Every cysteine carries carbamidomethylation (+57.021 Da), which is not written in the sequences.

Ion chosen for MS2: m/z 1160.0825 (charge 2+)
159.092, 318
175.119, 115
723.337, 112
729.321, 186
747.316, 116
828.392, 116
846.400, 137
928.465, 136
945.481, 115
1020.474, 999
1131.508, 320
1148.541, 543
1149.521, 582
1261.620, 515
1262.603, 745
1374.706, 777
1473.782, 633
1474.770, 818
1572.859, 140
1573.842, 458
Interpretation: SDWSGTLVVLIQPAEEYGAGAR
How sure: 90%
PTMs: none
Precursor mass error: -1.6 ppm
Intensity explained: 65%
Bonds covered: 8 of 21
Fragment ions: imm W 159.092 | y1 175.119 | y7 723.337 | b7-H2O 729.321 | b7 747.316 | b8-H2O 828.392 | b8 846.400 | b9 945.481 | y10 1020.474 | y11-NH3 1131.508 | y11 1148.541 | y12 1261.620 | y13 1374.706 | y14 1473.782 | y15 1572.859

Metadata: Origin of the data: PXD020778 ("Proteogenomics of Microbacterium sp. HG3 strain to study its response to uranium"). The biological source of the sample is Microbacterium sp. The sample: strain: HG3. Protease: trypsin. MS/MS acquired on Q Exactive HF.